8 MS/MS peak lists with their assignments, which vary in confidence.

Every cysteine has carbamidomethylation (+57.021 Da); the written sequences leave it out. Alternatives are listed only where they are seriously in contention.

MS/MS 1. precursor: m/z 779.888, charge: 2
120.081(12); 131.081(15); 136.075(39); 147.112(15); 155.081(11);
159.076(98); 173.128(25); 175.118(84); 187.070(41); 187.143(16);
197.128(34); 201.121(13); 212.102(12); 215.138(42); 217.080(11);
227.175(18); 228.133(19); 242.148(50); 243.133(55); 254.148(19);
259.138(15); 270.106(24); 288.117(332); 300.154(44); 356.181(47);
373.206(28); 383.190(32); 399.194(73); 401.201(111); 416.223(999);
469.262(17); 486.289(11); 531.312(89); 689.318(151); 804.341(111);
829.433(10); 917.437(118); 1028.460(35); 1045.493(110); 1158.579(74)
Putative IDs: {"TGEILQIDGTDPGSR": "very strong, 99%"}
Mods: none
Annotation:
120.081(12) <n/a>; 131.081(15) <a2+>; 136.075(39) <n/a>; 147.112(15) <n/a>; 155.081(11) <int(PG)>;
159.076(98) <b2+>; 173.128(25) <n/a>; 175.118(84) <y1+>; 187.070(41) <int(GE)>; 187.143(16) <n/a>;
197.128(34) <n/a>; 201.121(13) <n/a>; 212.102(12) <n/a>; 215.138(42) <int(EI-CO)>; 217.080(11) <int(TD)>;
227.175(18) <int(IL)>; 228.133(19) <n/a>; 242.148(50) <int(LQ)>; 243.133(55) <int(EI)>; 254.148(19) <n/a>;
259.138(15) <n/a>; 270.106(24) <b3-H2O+>; 288.117(332) <b3+>; 300.154(44) <int(GEI)>; 356.181(47) <n/a>;
373.206(28) <a4+>; 383.190(32) <b4-H2O+>; 399.194(73) <y4-NH3+>; 401.201(111) <b4+>; 416.223(999) <y4+>;
469.262(17) <n/a>; 486.289(11) <n/a>; 531.312(89) <n/a>; 689.318(151) <y7+>; 804.341(111) <y8+>;
829.433(10) <n/a>; 917.437(118) <y9+>; 1028.460(35) <y10-NH3+>; 1045.493(110) <y10+>; 1158.579(74) <y11+>

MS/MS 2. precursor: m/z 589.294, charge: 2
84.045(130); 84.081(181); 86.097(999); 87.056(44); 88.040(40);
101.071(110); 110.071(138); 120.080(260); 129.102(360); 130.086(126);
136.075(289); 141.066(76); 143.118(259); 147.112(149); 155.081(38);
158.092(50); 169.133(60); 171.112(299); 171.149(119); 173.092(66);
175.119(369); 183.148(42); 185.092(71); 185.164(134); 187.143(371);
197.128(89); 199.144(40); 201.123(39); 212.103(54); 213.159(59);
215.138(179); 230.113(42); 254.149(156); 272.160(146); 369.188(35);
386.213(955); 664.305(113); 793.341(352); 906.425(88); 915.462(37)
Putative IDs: {"VTALEYDPNR": "moderate, 80%"}
Annotation:
84.045(130) <E-H2O immonium>; 84.081(181) <n/a>; 86.097(999) <L/I immonium>; 87.056(44) <N immonium>; 88.040(40) <D immonium>;
101.071(110) <n/a>; 110.071(138) <n/a>; 120.080(260) <n/a>; 129.102(360) <n/a>; 130.086(126) <n/a>;
136.075(289) <Y immonium>; 141.066(76) <n/a>; 143.118(259) <n/a>; 147.112(149) <n/a>; 155.081(38) <int(TA-H2O)>;
158.092(50) <y1-NH3+>; 169.133(60) <n/a>; 171.112(299) <n/a>; 171.149(119) <n/a>; 173.092(66) <int(TA)>;
175.119(369) <y1+>; 183.148(42) <n/a>; 185.092(71) <n/a>; 185.164(134) <n/a>; 187.143(371) <n/a>;
197.128(89) <n/a>; 199.144(40) <n/a>; 201.123(39) <b2+>; 212.103(54) <int(PN)>; 213.159(59) <n/a>;
215.138(179) <n/a>; 230.113(42) <n/a>; 254.149(156) <b3-H2O+>; 272.160(146) <b3+>; 369.188(35) <y3-NH3+>;
386.213(955) <y3+>; 664.305(113) <y5+>; 793.341(352) <y6+>; 906.425(88) <y7+>; 915.462(37) <n/a>

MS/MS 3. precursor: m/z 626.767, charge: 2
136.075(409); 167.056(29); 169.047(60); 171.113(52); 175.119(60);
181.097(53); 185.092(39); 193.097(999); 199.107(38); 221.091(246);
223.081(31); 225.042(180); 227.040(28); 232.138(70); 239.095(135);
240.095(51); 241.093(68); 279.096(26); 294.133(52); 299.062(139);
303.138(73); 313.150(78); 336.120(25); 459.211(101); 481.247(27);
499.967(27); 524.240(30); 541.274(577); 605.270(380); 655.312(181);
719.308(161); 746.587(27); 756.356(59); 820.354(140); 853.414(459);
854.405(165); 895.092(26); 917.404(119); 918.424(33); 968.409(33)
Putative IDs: {"GYDPTNPM[Oxidation]EGR": "strong, 95%"}
Mods: oxidation on M8
Annotation:
136.075(409) <Y immonium>; 167.056(29) <n/a>; 169.047(60) <n/a>; 171.113(52) <int(PT-CO)>; 175.119(60) <y1+>;
181.097(53) <int(PT-H2O)>; 185.092(39) <n/a>; 193.097(999) <a2+>; 199.107(38) <int(PT)>; 221.091(246) <b2+>;
223.081(31) <n/a>; 225.042(180) <n/a>; 227.040(28) <n/a>; 232.138(70) <y2+>; 239.095(135) <n/a>;
240.095(51) <n/a>; 241.093(68) <n/a>; 279.096(26) <int(YD)>; 294.133(52) <y5-H2O++>; 299.062(139) <n/a>;
303.138(73) <y5++>; 313.150(78) <int(PTN)>; 336.120(25) <b3+>; 459.211(101) <y8++>; 481.247(27) <n/a>;
499.967(27) <n/a>; 524.240(30) <n/a>; 541.274(577) <y5-CH4SO+>; 605.270(380) <y5+>; 655.312(181) <y6-CH4SO+>;
719.308(161) <y6+>; 746.587(27) <n/a>; 756.356(59) <y7-CH4SO+>; 820.354(140) <y7+>; 853.414(459) <y8-CH4SO+>;
854.405(165) <n/a>; 895.092(26) <n/a>; 917.404(119) <y8+>; 918.424(33) <n/a>; 968.409(33) <n/a>

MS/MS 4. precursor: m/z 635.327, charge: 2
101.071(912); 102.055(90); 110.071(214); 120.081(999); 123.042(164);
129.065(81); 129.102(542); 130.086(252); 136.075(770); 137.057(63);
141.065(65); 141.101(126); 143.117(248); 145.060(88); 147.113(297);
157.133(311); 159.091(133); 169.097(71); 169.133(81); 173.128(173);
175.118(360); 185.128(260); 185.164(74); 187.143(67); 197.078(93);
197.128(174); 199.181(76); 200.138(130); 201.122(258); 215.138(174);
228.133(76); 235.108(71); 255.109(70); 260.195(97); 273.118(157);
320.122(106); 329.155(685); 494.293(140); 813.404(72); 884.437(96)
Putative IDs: {"GSQLAFGDYALK": "strong, 95%"}
Mods: none
Annotation:
101.071(912) <Q immonium>; 102.055(90) <n/a>; 110.071(214) <n/a>; 120.081(999) <F immonium>; 123.042(164) <n/a>;
129.065(81) <n/a>; 129.102(542) <y1-H2O+>; 130.086(252) <y1-NH3+>; 136.075(770) <Y immonium>; 137.057(63) <n/a>;
141.065(65) <n/a>; 141.101(126) <n/a>; 143.117(248) <n/a>; 145.060(88) <b2+>; 147.113(297) <y1+>;
157.133(311) <n/a>; 159.091(133) <n/a>; 169.097(71) <n/a>; 169.133(81) <n/a>; 173.128(173) <n/a>;
175.118(360) <n/a>; 185.128(260) <n/a>; 185.164(74) <n/a>; 187.143(67) <n/a>; 197.078(93) <n/a>;
197.128(174) <n/a>; 199.181(76) <n/a>; 200.138(130) <n/a>; 201.122(258) <n/a>; 215.138(174) <n/a>;
228.133(76) <n/a>; 235.108(71) <n/a>; 255.109(70) <b3-H2O+>; 260.195(97) <y2+>; 273.118(157) <b3+>;
320.122(106) <int(FGD)>; 329.155(685) <n/a>; 494.293(140) <y4+>; 813.404(72) <y7+>; 884.437(96) <y8+>

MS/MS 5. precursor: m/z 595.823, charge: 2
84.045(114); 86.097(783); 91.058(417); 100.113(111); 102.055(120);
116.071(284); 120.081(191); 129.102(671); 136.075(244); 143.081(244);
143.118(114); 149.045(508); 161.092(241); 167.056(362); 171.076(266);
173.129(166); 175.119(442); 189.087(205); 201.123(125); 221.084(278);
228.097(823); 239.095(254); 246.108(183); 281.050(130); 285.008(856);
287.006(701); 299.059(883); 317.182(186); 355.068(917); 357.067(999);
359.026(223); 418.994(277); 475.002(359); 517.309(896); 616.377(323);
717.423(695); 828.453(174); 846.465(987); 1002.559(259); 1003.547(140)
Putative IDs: {"STGVETVGATLR": "very strong, 99%"}
Mods: none
Annotation:
84.045(114) <E-H2O immonium>; 86.097(783) <L/I immonium>; 91.058(417) <n/a>; 100.113(111) <n/a>; 102.055(120) <E immonium>;
116.071(284) <n/a>; 120.081(191) <n/a>; 129.102(671) <n/a>; 136.075(244) <n/a>; 143.081(244) <n/a>;
143.118(114) <n/a>; 149.045(508) <n/a>; 161.092(241) <a2+>; 167.056(362) <n/a>; 171.076(266) <b2-H2O+>;
173.129(166) <n/a>; 175.119(442) <y1+>; 189.087(205) <b2+>; 201.123(125) <n/a>; 221.084(278) <n/a>;
228.097(823) <b3-H2O+>; 239.095(254) <n/a>; 246.108(183) <b3+>; 281.050(130) <n/a>; 285.008(856) <n/a>;
287.006(701) <n/a>; 299.059(883) <n/a>; 317.182(186) <n/a>; 355.068(917) <n/a>; 357.067(999) <n/a>;
359.026(223) <n/a>; 418.994(277) <n/a>; 475.002(359) <n/a>; 517.309(896) <y5+>; 616.377(323) <y6+>;
717.423(695) <y7+>; 828.453(174) <y8-H2O+>; 846.465(987) <y8+>; 1002.559(259) <y10+>; 1003.547(140) <n/a>

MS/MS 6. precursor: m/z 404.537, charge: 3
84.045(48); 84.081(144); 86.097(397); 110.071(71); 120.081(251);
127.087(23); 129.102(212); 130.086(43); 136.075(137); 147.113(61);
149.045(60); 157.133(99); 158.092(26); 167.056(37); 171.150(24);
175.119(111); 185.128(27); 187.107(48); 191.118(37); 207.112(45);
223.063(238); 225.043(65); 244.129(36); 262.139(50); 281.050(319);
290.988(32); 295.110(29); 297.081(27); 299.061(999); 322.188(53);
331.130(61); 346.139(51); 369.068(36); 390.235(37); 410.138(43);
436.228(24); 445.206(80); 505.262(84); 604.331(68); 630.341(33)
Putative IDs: {"M[Oxidation]FDVVVDKDK": "very strong, 99%"}
Mods: oxidation on M1
Annotation:
84.045(48) <n/a>; 84.081(144) <K-NH3 immonium>; 86.097(397) <n/a>; 110.071(71) <n/a>; 120.081(251) <F immonium>;
127.087(23) <n/a>; 129.102(212) <y1-H2O+>; 130.086(43) <y1-NH3+>; 136.075(137) <n/a>; 147.113(61) <y1+>;
149.045(60) <n/a>; 157.133(99) <n/a>; 158.092(26) <n/a>; 167.056(37) <n/a>; 171.150(24) <n/a>;
175.119(111) <n/a>; 185.128(27) <n/a>; 187.107(48) <y3-NH3++>; 191.118(37) <n/a>; 207.112(45) <n/a>;
223.063(238) <n/a>; 225.043(65) <n/a>; 244.129(36) <y2-H2O+>; 262.139(50) <y2+>; 281.050(319) <n/a>;
290.988(32) <n/a>; 295.110(29) <b2+>; 297.081(27) <n/a>; 299.061(999) <n/a>; 322.188(53) <n/a>;
331.130(61) <n/a>; 346.139(51) <b3-CH4SO+>; 369.068(36) <n/a>; 390.235(37) <y3+>; 410.138(43) <b3+>;
436.228(24) <n/a>; 445.206(80) <b4-CH4SO+>; 505.262(84) <y4+>; 604.331(68) <y5+>; 630.341(33) <n/a>

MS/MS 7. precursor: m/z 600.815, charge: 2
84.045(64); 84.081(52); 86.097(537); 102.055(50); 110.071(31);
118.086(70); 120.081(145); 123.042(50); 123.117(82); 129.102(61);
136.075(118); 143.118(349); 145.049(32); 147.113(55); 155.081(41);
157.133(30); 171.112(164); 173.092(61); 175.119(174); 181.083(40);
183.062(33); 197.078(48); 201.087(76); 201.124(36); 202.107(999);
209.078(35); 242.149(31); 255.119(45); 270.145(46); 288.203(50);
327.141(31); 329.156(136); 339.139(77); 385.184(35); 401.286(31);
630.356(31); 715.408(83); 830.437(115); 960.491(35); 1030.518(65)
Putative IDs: {"GLAEDAQDLIR": "strong, 95%"}
Mods: none
Annotation:
84.045(64) <E-H2O immonium>; 84.081(52) <n/a>; 86.097(537) <L/I immonium>; 102.055(50) <E immonium>; 110.071(31) <n/a>;
118.086(70) <n/a>; 120.081(145) <n/a>; 123.042(50) <n/a>; 123.117(82) <n/a>; 129.102(61) <n/a>;
136.075(118) <n/a>; 143.118(349) <a2+>; 145.049(32) <n/a>; 147.113(55) <n/a>; 155.081(41) <n/a>;
157.133(30) <n/a>; 171.112(164) <b2+>; 173.092(61) <n/a>; 175.119(174) <y1+>; 181.083(40) <n/a>;
183.062(33) <n/a>; 197.078(48) <n/a>; 201.087(76) <n/a>; 201.124(36) <n/a>; 202.107(999) <n/a>;
209.078(35) <n/a>; 242.149(31) <b3+>; 255.119(45) <n/a>; 270.145(46) <n/a>; 288.203(50) <y2+>;
327.141(31) <n/a>; 329.156(136) <n/a>; 339.139(77) <n/a>; 385.184(35) <n/a>; 401.286(31) <y3+>;
630.356(31) <n/a>; 715.408(83) <y6+>; 830.437(115) <y7+>; 960.491(35) <n/a>; 1030.518(65) <y9+>

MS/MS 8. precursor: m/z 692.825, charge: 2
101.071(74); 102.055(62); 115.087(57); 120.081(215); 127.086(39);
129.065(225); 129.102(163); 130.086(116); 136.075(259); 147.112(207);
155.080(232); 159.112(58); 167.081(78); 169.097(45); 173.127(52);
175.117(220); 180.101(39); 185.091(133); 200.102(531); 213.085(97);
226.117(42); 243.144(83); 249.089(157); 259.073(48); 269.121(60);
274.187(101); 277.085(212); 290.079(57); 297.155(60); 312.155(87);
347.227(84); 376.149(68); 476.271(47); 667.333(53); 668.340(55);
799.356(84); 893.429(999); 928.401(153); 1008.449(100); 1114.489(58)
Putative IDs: {"AGAASVECYESIK": "very strong, 99%"}
Mods: only the fixed ones
Annotation:
101.071(74) <a2+>; 102.055(62) <E immonium>; 115.087(57) <n/a>; 120.081(215) <n/a>; 127.086(39) <n/a>;
129.065(225) <b2+>; 129.102(163) <y1-H2O+>; 130.086(116) <y1-NH3+>; 136.075(259) <Y immonium>; 147.112(207) <y1+>;
155.080(232) <n/a>; 159.112(58) <n/a>; 167.081(78) <n/a>; 169.097(45) <n/a>; 173.127(52) <n/a>;
175.117(220) <n/a>; 180.101(39) <n/a>; 185.091(133) <n/a>; 200.102(531) <b3+>; 213.085(97) <n/a>;
226.117(42) <n/a>; 243.144(83) <n/a>; 249.089(157) <n/a>; 259.073(48) <n/a>; 269.121(60) <n/a>;
274.187(101) <n/a>; 277.085(212) <n/a>; 290.079(57) <n/a>; 297.155(60) <n/a>; 312.155(87) <n/a>;
347.227(84) <y3+>; 376.149(68) <n/a>; 476.271(47) <y4+>; 667.333(53) <n/a>; 668.340(55) <n/a>;
799.356(84) <y6+>; 893.429(999) <n/a>; 928.401(153) <y7+>; 1008.449(100) <n/a>; 1114.489(58) <n/a>

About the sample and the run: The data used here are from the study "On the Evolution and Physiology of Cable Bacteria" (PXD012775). Sample: Candidatus Electronema. Metaproteomics of freshwater sediment enriched in the cable bacterium Candidatus Electronema sp. GS, used to support genome-based models of sulfide oxidation, carbon fixation and long-distance electron transport. Lysate aliquots were solubilized in water or 20–100% formic acid to depolymerize resistant proteins before label-free proteomics. The digestion used trypsin. Measurements were performed with Q Exactive as the instrument. These are deconvoluted peaks, so an ion of higher charge, the precursor included, can appear at its 1+ m/z.